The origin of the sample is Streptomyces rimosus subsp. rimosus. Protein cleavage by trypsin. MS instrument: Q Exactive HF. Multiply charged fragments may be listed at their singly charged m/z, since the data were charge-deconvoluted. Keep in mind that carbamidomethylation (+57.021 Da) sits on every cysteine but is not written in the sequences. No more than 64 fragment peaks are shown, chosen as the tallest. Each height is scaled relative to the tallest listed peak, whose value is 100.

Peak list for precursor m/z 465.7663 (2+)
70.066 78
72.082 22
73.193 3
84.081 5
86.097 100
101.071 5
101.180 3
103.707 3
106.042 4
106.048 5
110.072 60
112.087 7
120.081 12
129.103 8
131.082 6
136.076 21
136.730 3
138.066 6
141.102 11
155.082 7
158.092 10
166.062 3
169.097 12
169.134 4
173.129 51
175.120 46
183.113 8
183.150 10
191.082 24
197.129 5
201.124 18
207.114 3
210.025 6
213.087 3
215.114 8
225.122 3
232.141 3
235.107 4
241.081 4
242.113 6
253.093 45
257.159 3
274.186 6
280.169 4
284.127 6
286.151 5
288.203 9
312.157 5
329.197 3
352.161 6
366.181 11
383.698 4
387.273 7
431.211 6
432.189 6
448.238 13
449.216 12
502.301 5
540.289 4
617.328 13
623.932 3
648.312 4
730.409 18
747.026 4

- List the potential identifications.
  SLLDDIVR (firm, 99%)

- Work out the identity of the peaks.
  86.097 Imm-L/I, 173.129 a2, 175.120 y1, 72.082 Imm-V, 730.409 y6, 201.124 b2, 617.328 y5, 158.092 y1-NH3, 183.113 b2-H2O, 112.087 Imm-R-NH3, 387.273 y3, 274.186 y2, 502.301 y4, 257.159 y2-NH3

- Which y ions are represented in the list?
  y1, y2, y3, y4, y5 and y6.

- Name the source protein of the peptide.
  asparagine synthase (glutamine-hydrolyzing) (asnO5, A0ABY3ZD70), residues 243 to 250.

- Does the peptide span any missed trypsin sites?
  No, none.

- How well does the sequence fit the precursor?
  The calculated m/z equals 465.7664; accordingly, the error equals -0.2 ppm.